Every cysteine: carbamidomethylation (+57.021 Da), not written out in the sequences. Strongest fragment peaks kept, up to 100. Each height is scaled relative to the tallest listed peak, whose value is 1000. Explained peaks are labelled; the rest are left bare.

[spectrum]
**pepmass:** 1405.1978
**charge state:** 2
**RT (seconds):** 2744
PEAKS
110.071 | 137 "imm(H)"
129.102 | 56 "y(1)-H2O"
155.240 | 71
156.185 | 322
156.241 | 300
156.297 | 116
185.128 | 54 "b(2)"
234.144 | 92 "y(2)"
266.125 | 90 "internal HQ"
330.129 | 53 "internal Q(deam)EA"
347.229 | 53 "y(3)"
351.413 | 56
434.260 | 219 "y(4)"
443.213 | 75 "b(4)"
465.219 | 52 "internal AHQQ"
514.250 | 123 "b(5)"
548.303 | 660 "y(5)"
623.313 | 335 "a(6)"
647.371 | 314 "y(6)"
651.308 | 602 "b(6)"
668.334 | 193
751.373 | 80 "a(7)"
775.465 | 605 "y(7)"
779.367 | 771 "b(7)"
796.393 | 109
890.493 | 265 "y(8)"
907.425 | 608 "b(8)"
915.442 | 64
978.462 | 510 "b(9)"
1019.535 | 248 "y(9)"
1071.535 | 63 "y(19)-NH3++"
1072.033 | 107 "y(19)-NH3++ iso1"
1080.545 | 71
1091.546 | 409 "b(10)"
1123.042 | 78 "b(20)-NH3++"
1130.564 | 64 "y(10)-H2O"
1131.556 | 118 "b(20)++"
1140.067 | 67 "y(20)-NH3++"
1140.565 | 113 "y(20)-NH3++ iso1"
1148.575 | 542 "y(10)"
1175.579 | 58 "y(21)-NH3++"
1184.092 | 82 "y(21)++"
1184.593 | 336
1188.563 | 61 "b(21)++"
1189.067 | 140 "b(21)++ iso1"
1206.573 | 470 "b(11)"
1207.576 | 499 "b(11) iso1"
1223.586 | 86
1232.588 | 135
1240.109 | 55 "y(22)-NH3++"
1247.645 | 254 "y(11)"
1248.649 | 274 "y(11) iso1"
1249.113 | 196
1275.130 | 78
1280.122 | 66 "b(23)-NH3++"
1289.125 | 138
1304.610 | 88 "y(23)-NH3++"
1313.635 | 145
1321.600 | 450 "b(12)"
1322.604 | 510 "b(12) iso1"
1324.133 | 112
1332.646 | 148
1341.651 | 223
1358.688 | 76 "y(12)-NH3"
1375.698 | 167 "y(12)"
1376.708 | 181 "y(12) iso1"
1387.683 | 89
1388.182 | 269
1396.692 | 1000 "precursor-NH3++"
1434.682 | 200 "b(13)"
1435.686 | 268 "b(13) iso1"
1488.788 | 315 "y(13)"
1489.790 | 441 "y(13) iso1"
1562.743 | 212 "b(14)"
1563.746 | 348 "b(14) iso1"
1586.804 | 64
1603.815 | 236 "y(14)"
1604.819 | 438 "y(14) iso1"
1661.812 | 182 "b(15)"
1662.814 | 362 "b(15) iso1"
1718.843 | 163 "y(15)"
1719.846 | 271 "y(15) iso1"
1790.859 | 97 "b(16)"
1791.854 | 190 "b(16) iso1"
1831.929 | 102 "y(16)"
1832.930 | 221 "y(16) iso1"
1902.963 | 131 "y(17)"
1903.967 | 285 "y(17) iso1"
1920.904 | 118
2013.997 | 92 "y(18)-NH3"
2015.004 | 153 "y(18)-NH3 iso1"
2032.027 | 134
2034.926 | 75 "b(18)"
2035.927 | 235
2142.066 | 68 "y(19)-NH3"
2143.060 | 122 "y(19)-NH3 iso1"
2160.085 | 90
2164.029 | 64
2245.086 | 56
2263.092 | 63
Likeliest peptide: ALQ(deam)EAHQQALDDLQVEEDKVNSLSK, 85%
Modifications: deamidation on Q3; Molecular formula: C118H193N33O46; Precursor mass error: +1.2 ppm; Explained intensity: 81%; Protein match: Myosin-6 (MYH6, P13533); Protein's organism: Homo sapiens; Precursor neutral mass: 2808.381 Da

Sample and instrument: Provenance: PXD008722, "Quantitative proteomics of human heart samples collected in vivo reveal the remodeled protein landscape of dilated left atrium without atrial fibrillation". Sample origin: Homo sapiens. Proteins were subjected to digestion with trypsin. Acquired on Q Exactive with HCD.